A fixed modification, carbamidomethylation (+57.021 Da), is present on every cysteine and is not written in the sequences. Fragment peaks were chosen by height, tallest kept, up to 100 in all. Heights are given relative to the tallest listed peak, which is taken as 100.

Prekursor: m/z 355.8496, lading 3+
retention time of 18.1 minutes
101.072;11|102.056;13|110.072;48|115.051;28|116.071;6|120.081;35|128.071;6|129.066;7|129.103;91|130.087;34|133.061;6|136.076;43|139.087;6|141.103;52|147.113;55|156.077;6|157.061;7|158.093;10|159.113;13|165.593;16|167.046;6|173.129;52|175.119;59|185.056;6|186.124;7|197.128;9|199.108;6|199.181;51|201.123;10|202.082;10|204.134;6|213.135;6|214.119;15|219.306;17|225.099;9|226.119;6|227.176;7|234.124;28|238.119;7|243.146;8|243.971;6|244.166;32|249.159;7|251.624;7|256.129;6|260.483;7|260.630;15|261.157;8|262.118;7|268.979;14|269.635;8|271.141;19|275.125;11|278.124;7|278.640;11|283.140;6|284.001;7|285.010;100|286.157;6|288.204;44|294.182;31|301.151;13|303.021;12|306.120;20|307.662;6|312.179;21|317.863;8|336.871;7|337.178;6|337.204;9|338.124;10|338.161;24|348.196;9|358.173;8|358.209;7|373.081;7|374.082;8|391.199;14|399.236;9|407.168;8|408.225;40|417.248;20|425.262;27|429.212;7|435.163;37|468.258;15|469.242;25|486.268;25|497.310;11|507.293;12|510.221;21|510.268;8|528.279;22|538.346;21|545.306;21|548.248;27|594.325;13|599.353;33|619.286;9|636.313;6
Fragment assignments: 120.081 [imm F] | 129.103 [y_1-H2O+] | 130.087 [y_1-NH3+] | 147.113 [y_1+] | 294.182 [y_2+] | 358.173 [b_2+] | 391.199 [y_3-NH3+] | 408.225 [y_3+] | 507.293 [y_4+] | 594.325 [y_5+]
Proposed sequence: DK[GG]NSVNFK (confidence 0.90)
PTMs: a diglycine remnant of ubiquitin on K2; Calculated mass: 1064.5251 Da; Mass error: +1.8 ppm; Matched intensity: 19%; Bonds covered: 6 of 7; Taxon: Homo sapiens; Observed mass: 1064.527 Da

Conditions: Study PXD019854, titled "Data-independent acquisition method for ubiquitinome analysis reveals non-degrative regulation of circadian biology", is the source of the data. Derived from Homo sapiens. Sample details: strain: U2OS; material: cells; treatment: MG132 (proteasome inhibitor); dose: 10 µM; time: 4 h; medium: DMEM with 10% fetal bovine serum; extract: diGly (K-ε-GG) antibody enrichment; fraction: pool P1. Enzyme used for proteolysis: trypsin. Spectra were acquired by HCD fragmentation; the instrument was Q Exactive.